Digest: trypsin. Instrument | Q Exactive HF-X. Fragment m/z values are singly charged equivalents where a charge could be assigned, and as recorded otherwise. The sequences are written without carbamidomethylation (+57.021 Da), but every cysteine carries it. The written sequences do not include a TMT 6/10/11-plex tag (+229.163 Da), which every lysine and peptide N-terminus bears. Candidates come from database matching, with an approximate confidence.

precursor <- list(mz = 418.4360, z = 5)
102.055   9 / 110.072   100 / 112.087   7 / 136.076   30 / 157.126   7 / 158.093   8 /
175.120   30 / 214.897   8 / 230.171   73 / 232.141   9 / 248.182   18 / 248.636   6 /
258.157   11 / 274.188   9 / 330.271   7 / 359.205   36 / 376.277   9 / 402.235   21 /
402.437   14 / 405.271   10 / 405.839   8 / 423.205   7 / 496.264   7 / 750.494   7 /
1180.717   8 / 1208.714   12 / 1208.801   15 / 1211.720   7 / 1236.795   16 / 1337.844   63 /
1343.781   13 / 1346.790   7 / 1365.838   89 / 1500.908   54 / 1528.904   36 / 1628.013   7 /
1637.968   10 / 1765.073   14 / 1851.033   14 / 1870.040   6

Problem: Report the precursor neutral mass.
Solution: 2087.144 Da, which is the difference m/z − 1.00728 multiplied by 5.

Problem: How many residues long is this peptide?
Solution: The peptide has 10 residues.

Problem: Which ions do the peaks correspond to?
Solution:
imm E: 102.055
imm H: 110.072
imm R-NH3: 112.087
imm Y: 136.076
y1-NH3: 158.093
y1: 175.120
tag ion: 230.171
y2-CH4SO: 258.157
y3-CH4SO: 359.205
y3: 423.205
y4-CH4SO: 496.264
b2: 750.494
a4: 1208.801
b4: 1236.795
a5: 1337.844
b5: 1365.838
a6: 1500.908
b6: 1528.904

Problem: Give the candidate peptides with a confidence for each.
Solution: KYEKEYHTM[+15.9949]R
Match confidence: 99%

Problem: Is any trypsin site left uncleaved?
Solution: Yes, 2; the enzyme did not cut after K1 and K4.

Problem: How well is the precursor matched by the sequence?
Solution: Computed m/z 418.4361, giving -0.3 ppm error.

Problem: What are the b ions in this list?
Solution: b2, b4, b5 and b6.

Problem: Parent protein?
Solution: Rab GTPase-activating protein 1 (RABGAP1, Q9Y3P9), residues 816 to 825.